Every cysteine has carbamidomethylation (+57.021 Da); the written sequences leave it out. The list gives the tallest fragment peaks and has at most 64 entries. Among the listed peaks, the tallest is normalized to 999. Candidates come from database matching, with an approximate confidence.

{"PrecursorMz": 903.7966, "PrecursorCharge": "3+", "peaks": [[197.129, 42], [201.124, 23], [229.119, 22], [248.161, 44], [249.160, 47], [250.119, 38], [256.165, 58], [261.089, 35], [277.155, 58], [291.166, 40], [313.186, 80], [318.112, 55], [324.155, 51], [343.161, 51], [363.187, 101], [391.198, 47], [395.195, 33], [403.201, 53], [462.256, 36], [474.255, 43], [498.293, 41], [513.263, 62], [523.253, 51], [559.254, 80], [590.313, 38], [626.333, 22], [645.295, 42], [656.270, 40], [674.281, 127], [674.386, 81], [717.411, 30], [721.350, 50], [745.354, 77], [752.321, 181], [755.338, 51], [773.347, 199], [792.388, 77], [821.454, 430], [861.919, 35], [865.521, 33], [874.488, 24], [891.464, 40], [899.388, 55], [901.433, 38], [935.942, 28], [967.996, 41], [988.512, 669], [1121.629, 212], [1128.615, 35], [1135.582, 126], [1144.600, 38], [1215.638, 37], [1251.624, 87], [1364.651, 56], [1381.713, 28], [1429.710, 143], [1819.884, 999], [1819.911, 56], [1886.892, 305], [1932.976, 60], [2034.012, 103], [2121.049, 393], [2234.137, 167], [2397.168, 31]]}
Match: VVNYLSTLPPEDRPFGIVYEESGK [90%]
Formula: C124H189N29O39
Error: -0.7 ppm
Explained intensity: 32%
Backbone bonds with an ion: 9 of 23
Source protein: Uncharacterized protein (NEMVEDRAFT_v1g246312, A7SN52)
Protein positions: 198-221
Precursor neutral mass: 2708.368 Da
Order not fixed by the main ion series: V1-N3, P10-D12, R13-E21, S22-K24
Marked peaks: y3 291.166; y12 1381.713; y15++ 861.919; y16 1819.884; y17 1932.976; y18 2034.012; y19 2121.049; y20 2234.137; y21 2397.168; b3 313.186; y16-H2O++ 901.433; internal PPE 324.155; internal NYL 391.198

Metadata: The sample originates from Nematostella vectensis. The digest was prepared with trypsin. The experiment used Q Exactive as its mass spectrometer. Fragment m/z values are singly charged equivalents where a charge could be assigned, and as recorded otherwise.